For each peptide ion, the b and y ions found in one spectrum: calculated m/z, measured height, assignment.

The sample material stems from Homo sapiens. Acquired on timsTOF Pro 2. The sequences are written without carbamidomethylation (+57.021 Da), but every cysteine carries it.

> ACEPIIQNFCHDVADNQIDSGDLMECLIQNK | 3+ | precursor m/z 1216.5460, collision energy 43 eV
> 361.118 82 b(3)
> 389.214 20 y(3)
> 502.298 50 y(4)
> 571.254 13 b(5)
> 615.382 27 y(5)
> 684.339 32 b(6)
> 775.413 50 y(6)
> 812.397 38 b(7)
> 818.389 46 y(14)++
> 828.369 100 b(14)++
> 885.882 11 b(15)++
> 904.456 54 y(7)
> 939.440 10 y(16)++
> 942.904 25 b(16)++
> 1006.933 51 b(17)++
> 1032.472 49 y(18)++
> 1035.496 26 y(8)
> 1063.475 21 b(18)++
> 1120.989 11 b(19)++
> 1148.580 25 y(9)
> 1250.529 10 b(22)++
> 1288.065 40 y(22)++
> 1307.071 40 b(23)++
> 1320.629 10 y(11)
> 1361.599 10 y(23)++
> 1372.591 10 b(24)++
> 1517.128 33 b(26)++
> 1522.688 10 y(13)
> 1595.734 21 y(27)++
> 1630.212 11 b(28)++
> 1635.772 11 y(14)
> 1644.260 52 y(28)++

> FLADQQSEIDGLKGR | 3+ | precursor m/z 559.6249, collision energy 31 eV
> 261.160 45 b(2)
> 332.197 22 b(3)
> 360.235 100 y(3)
> 379.730 52 y(7)++
> 473.319 13 y(4)
> 487.767 34 y(9)++
> 530.341 81 y(5)
> 551.796 55 y(10)++
> 575.282 75 b(5)
> 615.826 41 y(11)++
> 645.368 72 y(6)
> 703.341 67 b(6)
> 708.857 83 y(13)++
> 758.452 78 y(7)
> 887.495 11 y(8)
> 974.527 31 y(9)
> 1102.585 39 y(10)
> 1345.671 40 y(12)

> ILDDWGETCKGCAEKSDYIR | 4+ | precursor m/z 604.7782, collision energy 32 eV
> 391.214 43 y(6)++
> 451.266 71 y(3)
> 566.293 87 y(4)
> 571.269 56 y(9)++
> 599.780 29 y(10)++
> 653.325 42 y(5)
> 663.827 71 y(11)++
> 743.842 88 y(12)++
> 781.420 60 y(6)
> 794.366 68 y(13)++
> 858.888 58 y(14)++
> 887.398 58 y(15)++
> 910.463 35 y(7)
> 981.500 100 y(8)
> 1037.952 49 y(17)++
> 1198.552 36 y(10)
> 1326.647 13 y(11)

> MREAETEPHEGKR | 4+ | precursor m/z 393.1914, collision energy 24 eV
> 288.149 51 b(2)
> 313.672 59 y(5)++
> 360.235 32 y(3)
> 417.191 51 b(3)
> 488.229 100 b(4)
> 489.278 76 y(4)
> 617.271 13 b(5)
> 626.337 67 y(5)
> 723.390 45 y(6)

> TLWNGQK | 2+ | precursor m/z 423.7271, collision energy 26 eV
> 332.193 33 y(3)
> 446.236 86 y(4)
> 572.283 10 b(5)
> 632.315 100 y(5)
> 745.399 10 y(6)

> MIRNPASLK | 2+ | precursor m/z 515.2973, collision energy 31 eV
> 347.229 88 y(3)
> 515.276 19 b(4)
> 629.362 100 y(6)
> 683.366 23 b(6)
> 770.398 81 b(7)
> 883.482 23 b(8)
> 898.547 54 y(8)